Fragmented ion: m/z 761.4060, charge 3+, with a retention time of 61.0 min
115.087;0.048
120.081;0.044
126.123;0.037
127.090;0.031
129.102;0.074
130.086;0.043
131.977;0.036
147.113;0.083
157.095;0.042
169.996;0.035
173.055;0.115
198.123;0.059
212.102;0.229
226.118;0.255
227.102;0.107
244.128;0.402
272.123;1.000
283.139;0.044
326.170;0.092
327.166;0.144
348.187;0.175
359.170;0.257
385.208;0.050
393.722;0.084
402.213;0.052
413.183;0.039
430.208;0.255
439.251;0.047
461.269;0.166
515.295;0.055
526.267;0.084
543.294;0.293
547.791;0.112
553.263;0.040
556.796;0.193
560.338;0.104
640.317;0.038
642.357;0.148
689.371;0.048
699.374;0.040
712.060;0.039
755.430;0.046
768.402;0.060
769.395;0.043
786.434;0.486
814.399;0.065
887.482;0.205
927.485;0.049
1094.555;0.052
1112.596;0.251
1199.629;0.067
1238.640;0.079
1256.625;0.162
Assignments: 147.113 is y1; 348.187 is y3; 461.269 is y4; 560.338 is y5; 689.371 is y6; 786.434 is y7; 393.722 is y7++; 887.482 is y8; 1112.596 is y10; 556.796 is y10++; 1199.629 is y11; 1256.625 is y12; 173.055 is b2; 272.123 is b3; 385.208 is b4; 814.399 is b8; 927.485 is b9; 129.102 is y1-H2O; 130.086 is y1-NH3; 769.395 is y7-NH3; 547.791 is y10-H2O++; 1238.640 is y12-H2O; 244.128 is a3; 157.095 is int(GV); 198.123 is int(PQ-CO); 212.102 is int(PN); 226.118 is int(PQ); 227.102 is int(PE); 326.170 is int(PEV); 327.166 is int(PQT); 359.170 is int(PNF); 430.208 is int(PNFA); 439.251 is int(PEVL); 543.294 is int(PNFAL); 553.263 is int(PQTPE); 642.357 is int(PNFALV); 120.081 is Imm-F
What it could be:
- DGVIPNFALVGSPQTPEVLSNK	very strong, 99%
Molecular formula: C102H164N26O33 | Precursor mass error: +0.3 ppm | Intensity explained: 89% | Cleavages seen: 15 of 21 | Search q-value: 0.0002 | Protein: L-type lectin-like domain-containing protein (BJF96_g3183, A0A2J8FIW8) | Measured neutral mass: 2281.196 Da

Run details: Proteolysis: trypsin. The mass spectrometer used was Q Exactive, with HCD as the fragmentation method.